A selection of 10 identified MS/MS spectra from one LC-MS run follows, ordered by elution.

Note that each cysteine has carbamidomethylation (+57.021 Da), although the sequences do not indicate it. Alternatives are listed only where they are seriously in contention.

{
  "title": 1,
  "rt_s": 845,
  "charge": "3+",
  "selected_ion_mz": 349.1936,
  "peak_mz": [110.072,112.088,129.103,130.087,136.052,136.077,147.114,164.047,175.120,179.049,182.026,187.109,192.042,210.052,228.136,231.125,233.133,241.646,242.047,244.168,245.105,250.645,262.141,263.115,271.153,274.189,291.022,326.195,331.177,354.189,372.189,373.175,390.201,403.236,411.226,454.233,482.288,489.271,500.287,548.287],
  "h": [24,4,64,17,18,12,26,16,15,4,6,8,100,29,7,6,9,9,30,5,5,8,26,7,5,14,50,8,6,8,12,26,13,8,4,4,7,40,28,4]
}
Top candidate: RNM[+15.9949]KPEVR (0.90)
Assignments: 175.12 -> y1; 274.19 -> y2; 403.24 -> y3; 500.29 -> y4; 250.65 -> y4^2+; 271.15 -> b2; 136.08 -> b2^2+; 354.19 -> b3-CH4SO; 482.29 -> b4-CH4SO; 390.20 -> a3; 112.09 -> imm. R-NH3

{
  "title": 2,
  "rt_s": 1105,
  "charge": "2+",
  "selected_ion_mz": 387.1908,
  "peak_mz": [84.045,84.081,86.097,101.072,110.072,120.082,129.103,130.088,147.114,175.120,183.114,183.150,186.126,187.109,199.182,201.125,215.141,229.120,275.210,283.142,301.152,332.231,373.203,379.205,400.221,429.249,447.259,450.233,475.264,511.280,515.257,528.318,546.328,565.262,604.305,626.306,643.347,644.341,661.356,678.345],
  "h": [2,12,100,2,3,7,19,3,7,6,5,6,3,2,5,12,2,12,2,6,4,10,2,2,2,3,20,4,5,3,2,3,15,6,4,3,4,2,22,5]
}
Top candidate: FDAGHAR (0.90)
Assignments: 175.12 -> y1; 511.28 -> y5; 626.31 -> y6; 110.07 -> imm. H; 120.08 -> imm. F

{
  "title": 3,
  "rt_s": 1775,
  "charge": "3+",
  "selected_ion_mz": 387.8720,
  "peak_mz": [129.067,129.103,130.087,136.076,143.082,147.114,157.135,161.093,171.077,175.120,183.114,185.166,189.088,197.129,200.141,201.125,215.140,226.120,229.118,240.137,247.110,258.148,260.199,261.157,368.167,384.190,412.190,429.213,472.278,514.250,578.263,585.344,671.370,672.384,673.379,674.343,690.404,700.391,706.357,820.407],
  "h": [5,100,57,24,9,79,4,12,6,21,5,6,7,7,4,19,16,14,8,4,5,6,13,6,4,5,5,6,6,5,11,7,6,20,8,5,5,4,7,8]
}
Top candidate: VEINKGEMNK (0.99)
Assignments: 147.11 -> y1; 261.16 -> y2; 578.26 -> y5; 706.36 -> y6; 820.41 -> y7; 229.12 -> b2; 129.10 -> y1-H2O; 130.09 -> y1-NH3; 201.13 -> a2; 429.21 -> internal NKGE

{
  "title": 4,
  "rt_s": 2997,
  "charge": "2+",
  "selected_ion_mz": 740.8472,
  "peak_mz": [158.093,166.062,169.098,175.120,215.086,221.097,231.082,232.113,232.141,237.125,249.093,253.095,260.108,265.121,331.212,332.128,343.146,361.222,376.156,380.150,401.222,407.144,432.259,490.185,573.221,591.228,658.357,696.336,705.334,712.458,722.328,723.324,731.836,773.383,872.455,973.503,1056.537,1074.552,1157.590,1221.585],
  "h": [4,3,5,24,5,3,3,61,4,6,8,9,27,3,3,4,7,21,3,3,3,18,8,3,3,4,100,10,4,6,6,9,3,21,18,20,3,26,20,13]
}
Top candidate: CVM[+15.9949]TTVDPETGVR (0.99)
Assignments: 175.12 -> y1; 331.21 -> y3; 432.26 -> y4; 658.36 -> y6; 773.38 -> y7; 872.46 -> y8; 973.50 -> y9; 1074.55 -> y10; 1221.59 -> y11; 260.11 -> b2; 407.14 -> b3; 158.09 -> y1-NH3; 1056.54 -> y10-H2O; 1157.59 -> y11-CH4SO; 343.15 -> b3-CH4SO; 490.19 -> b4-H2O; 591.23 -> b5-H2O; 232.11 -> a2; 731.84 -> p-H2O^2+; 221.10 -> internal M[+15.9949]T-CO; 231.08 -> internal M[+15.9949]T-H2O; 249.09 -> internal M[+15.9949]T

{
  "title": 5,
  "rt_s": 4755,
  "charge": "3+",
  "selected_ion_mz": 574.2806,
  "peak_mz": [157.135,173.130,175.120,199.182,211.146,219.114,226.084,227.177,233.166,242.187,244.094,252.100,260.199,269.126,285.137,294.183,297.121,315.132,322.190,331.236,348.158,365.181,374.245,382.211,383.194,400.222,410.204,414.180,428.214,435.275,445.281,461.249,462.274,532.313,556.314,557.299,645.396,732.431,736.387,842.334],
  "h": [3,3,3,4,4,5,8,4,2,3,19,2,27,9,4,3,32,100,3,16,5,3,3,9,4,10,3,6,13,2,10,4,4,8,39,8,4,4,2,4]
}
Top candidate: FHEPSEDFSLASNIK (0.90)
Assignments: 260.20 -> y2; 374.25 -> y3; 532.31 -> y5; 645.40 -> y6; 732.43 -> y7; 285.14 -> b2; 414.18 -> b3; 842.33 -> b7; 242.19 -> y2-H2O

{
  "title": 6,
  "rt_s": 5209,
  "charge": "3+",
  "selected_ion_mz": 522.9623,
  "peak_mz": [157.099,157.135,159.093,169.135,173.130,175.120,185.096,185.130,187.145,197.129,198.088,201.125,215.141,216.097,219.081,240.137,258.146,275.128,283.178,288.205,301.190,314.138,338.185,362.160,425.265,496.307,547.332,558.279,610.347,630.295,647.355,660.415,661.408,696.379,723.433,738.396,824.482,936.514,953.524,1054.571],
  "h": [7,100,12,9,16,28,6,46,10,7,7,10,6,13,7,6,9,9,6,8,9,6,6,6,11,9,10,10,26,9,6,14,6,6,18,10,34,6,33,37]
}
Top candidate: ALAGSLTETLNAHLR (0.99)
Assignments: 175.12 -> y1; 288.21 -> y2; 425.27 -> y3; 496.31 -> y4; 610.35 -> y5; 723.43 -> y6; 824.48 -> y7; 953.52 -> y8; 1054.57 -> y9; 185.13 -> b2; 647.36 -> y12-H2O^2+; 157.14 -> a2; 173.13 -> internal SL-CO; 187.15 -> internal LT-CO; 197.13 -> internal LT-H2O; 201.13 -> internal SL; 215.14 -> internal LT; 240.14 -> internal GSL-H2O; 258.15 -> internal GSL

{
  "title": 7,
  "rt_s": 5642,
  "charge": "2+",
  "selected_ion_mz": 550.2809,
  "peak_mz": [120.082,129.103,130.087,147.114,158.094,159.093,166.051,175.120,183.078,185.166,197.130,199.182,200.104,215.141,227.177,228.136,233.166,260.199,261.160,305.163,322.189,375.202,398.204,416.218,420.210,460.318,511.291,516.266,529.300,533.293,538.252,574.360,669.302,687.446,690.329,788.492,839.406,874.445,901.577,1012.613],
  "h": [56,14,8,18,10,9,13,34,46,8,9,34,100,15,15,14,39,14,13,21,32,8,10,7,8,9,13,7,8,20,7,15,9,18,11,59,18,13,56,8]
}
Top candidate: FIAVMFDEK (0.99)
Assignments: 147.11 -> y1; 538.25 -> y4; 669.30 -> y5; 839.41 -> y7; 420.21 -> y7^2+; 261.16 -> b2; 129.10 -> y1-H2O; 130.09 -> y1-NH3; 233.17 -> a2; 120.08 -> imm. F
Further peaks fit a co-eluting peptide: AQITLNSILK (2+), giving 200.10 -> b2; 260.20 -> y2; 460.32 -> y4; 574.36 -> y5; 687.45 -> y6; 788.49 -> y7; 901.58 -> y8

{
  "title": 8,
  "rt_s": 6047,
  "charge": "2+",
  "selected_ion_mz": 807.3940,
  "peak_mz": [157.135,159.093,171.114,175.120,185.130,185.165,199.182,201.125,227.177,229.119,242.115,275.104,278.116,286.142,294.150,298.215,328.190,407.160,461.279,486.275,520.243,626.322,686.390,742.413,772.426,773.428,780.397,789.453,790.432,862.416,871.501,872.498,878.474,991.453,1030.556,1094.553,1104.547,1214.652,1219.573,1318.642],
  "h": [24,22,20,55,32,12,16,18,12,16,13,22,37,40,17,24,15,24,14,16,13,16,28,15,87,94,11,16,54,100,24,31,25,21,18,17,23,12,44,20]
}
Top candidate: [+42.0106]-SYNLSEGALETIM[+15.9949]K (0.90)
Assignments: 294.15 -> y2; 878.47 -> y8; 1094.55 -> y10; 407.16 -> b3; 520.24 -> b4; 1030.56 -> y10-CH4SO; 275.10 -> b2-H2O
Further peaks fit a co-eluting peptide: AVDLDNLVPVDTNVK (2+), giving 171.11 -> b2; 286.14 -> b3; 461.28 -> y4; 772.43 -> y7; 871.50 -> y8

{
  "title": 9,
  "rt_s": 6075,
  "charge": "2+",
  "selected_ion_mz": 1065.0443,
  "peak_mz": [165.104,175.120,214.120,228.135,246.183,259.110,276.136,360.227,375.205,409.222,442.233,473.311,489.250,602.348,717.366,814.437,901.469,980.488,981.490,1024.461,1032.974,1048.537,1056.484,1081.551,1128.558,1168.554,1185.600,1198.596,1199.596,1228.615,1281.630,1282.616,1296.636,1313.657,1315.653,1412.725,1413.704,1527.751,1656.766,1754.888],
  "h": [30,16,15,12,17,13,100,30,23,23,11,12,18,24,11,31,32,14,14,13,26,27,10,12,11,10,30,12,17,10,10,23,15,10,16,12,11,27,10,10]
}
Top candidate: FQVNIDVQHFSPDEINVK (0.99)
Assignments: 246.18 -> y2; 360.23 -> y3; 473.31 -> y4; 814.44 -> y7; 901.47 -> y8; 1048.54 -> y9; 1185.60 -> y10; 1313.66 -> y11; 1412.73 -> y12; 1754.89 -> y15; 276.14 -> b2; 375.21 -> b3; 489.25 -> b4; 717.37 -> b6; 1081.55 -> b9; 1228.62 -> b10; 1315.65 -> b11; 1656.77 -> b14; 1296.64 -> y11-NH3; 259.11 -> b2-NH3; 214.12 -> internal VN; 228.14 -> internal QV; 442.23 -> internal VNID

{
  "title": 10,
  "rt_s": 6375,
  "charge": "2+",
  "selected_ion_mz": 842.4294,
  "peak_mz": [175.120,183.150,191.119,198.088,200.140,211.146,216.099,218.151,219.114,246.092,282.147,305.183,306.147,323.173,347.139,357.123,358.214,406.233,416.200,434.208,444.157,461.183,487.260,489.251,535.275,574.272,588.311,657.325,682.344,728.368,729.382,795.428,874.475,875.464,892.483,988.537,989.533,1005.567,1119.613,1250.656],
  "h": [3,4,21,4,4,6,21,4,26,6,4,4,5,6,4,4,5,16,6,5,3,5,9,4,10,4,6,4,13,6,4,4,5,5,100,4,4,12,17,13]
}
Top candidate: FASQMNIPLFETSAK (0.99)
Assignments: 218.15 -> y2; 305.18 -> y3; 406.23 -> y4; 535.28 -> y5; 682.34 -> y6; 795.43 -> y7; 892.48 -> y8; 1005.57 -> y9; 1119.61 -> y10; 1250.66 -> y11; 219.11 -> b2; 306.15 -> b3; 434.21 -> b4; 200.14 -> y2-H2O; 874.48 -> y8-H2O; 875.46 -> y8-NH3; 988.54 -> y9-NH3; 191.12 -> a2; 183.15 -> internal IP-CO; 198.09 -> internal SQ-H2O; 211.15 -> internal IP; 216.10 -> internal SQ; 246.09 -> internal MN; 347.14 -> internal SQM; 358.21 -> internal PLF; 461.18 -> internal SQMN; 487.26 -> internal PLFE; 588.31 -> internal PLFET; 989.53 -> y9-NH3 M+1

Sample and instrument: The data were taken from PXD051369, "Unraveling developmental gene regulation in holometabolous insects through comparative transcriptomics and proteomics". The biological source of the sample is Bombyx mori. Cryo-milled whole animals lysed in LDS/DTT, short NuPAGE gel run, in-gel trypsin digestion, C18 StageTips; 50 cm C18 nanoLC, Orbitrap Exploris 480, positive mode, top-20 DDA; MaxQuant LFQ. The sample: material: whole animal; time: egg, freshly laid (white); stage: egg. The protease used was trypsin. The instrument in this experiment was Orbitrap Exploris 480; ions were fragmented by HCD.